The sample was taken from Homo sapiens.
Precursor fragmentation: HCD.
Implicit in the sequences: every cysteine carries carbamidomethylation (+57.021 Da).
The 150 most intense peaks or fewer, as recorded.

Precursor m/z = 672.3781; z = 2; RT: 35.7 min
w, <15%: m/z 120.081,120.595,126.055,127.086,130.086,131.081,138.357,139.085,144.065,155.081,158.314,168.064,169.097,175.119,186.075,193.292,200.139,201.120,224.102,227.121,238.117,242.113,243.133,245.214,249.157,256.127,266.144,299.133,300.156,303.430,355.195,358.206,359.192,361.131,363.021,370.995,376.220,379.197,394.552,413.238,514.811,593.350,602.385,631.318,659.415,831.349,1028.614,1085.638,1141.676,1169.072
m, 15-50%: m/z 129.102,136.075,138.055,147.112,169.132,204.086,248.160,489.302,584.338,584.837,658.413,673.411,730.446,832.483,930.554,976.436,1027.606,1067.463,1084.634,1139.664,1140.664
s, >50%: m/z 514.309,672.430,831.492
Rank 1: ASTGPVTQIIQTK
Assignment confidence: 0.99
Mass error: -3.0 ppm
Explained intensity: 48%
Bonds covered: 11 of 12
Protein: Host cell factor 1 (HCFC1, P51610)
Protein positions: 701-713
Protein's organism: Homo sapiens
Precursor neutral mass: 1342.742 Da
Residues the ladder does not order: A1-S2
Peak identities:
| m/z | ion |
|---|---|
| 127.09 | internal GP-CO |
| 129.10 | y1-H2O |
| 130.09 | y1-NH3 |
| 131.08 | a2 |
| 147.11 | y1 |
| 155.08 | internal GP |
| 238.12 | internal TGP-H2O |
| 242.11 | b3-H2O |
| 248.16 | y2 |
| 256.13 | internal TGP |
| 299.13 | b4-H2O |
| 355.20 | internal TGPV |
| 358.21 | y3-H2O |
| 359.19 | y3-NH3 |
| 376.22 | y3 |
| 489.30 | y4 |
| 514.31 | y9(2+) |
| 514.81 | y9(2+) isotope |
| 584.34 | y11-H2O(2+) |
| 584.84 | y11-H2O(2+) isotope |
| 593.35 | y11(2+) |
| 602.39 | y5 |
| 730.45 | y6 |
| 831.49 | y7 |
| 930.55 | y8 |
| 1027.61 | y9 |
| 1028.61 | y9 isotope |
| 1084.63 | y10 |
| 1085.64 | y10 isotope |